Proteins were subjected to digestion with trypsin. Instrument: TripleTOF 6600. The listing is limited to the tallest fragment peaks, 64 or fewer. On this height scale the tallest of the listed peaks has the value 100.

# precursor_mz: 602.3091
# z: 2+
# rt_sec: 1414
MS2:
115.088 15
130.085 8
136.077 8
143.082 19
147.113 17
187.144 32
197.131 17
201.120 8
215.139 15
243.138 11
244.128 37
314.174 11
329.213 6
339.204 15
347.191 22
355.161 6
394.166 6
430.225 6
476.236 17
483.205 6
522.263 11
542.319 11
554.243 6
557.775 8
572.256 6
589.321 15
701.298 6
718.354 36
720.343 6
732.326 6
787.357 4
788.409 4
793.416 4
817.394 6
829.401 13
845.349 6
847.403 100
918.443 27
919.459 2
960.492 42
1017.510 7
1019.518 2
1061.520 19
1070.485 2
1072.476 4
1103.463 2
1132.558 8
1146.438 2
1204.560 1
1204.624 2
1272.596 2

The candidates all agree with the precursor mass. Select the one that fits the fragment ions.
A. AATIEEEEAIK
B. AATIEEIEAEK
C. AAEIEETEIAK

B.

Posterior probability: 0.99
Peak assignments: 115.088 a2 | 130.085 y1-NH3 | 143.082 b2 | 147.113 y1 | 187.144 int. TI-CO | 215.139 int. TI | 244.128 b3 | 339.204 b4-H2O | 347.191 y3 | 476.236 y4 | 522.263 y9-H2O++ | 557.775 y10-H2O++ | 589.321 y5 | 718.354 y6 | 829.401 y7-H2O | 847.403 y7 | 960.492 y8 | 1061.520 y9 | 1132.558 y10